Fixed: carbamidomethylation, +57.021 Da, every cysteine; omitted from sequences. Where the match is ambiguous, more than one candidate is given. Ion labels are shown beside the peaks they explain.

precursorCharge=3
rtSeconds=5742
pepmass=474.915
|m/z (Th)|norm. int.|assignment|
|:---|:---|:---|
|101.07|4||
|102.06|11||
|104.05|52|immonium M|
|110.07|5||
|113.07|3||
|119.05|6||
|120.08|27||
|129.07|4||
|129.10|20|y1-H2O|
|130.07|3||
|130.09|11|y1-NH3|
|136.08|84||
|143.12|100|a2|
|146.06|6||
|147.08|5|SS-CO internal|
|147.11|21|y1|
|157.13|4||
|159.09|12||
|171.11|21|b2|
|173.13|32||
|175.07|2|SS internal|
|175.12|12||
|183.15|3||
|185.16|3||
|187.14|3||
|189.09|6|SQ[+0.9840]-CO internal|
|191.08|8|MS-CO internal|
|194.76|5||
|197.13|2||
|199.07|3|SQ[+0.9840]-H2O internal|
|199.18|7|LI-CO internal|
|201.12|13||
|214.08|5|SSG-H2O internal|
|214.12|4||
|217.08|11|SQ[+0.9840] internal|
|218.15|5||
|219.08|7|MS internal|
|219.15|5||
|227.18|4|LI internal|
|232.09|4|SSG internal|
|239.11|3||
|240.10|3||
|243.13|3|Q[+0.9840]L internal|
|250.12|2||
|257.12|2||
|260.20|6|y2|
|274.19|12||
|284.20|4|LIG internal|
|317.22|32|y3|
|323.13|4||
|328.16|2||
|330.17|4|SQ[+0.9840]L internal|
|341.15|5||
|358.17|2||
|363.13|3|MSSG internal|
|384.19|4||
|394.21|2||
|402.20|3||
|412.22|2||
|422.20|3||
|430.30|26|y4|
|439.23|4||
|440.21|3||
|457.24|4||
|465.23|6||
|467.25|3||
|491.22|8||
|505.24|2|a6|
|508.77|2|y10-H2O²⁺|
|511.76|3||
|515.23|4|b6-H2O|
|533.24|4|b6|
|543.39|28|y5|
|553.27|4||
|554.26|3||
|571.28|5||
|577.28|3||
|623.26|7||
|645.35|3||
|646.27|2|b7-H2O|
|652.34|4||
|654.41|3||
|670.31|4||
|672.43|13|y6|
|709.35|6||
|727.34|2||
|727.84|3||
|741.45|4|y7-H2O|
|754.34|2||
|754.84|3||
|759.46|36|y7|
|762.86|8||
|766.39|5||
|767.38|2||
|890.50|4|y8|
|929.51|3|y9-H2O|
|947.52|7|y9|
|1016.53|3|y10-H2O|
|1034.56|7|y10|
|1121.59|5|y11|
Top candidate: GLMSSGMSQ[+0.9840]LIGLK, probability 99%
Intensity explained: 55% | Backbone bonds with an ion: 12 of 13 | From protein: Plakophilin-1 (PKP1, Q13835) | Position in protein: 580-593 | Observed mass: 1421.723 Da | Order not shown by the fragments: G1-L2

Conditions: The material is from Homo sapiens. Proteins were proteolysed with trypsin. The data were collected using HCD fragmentation.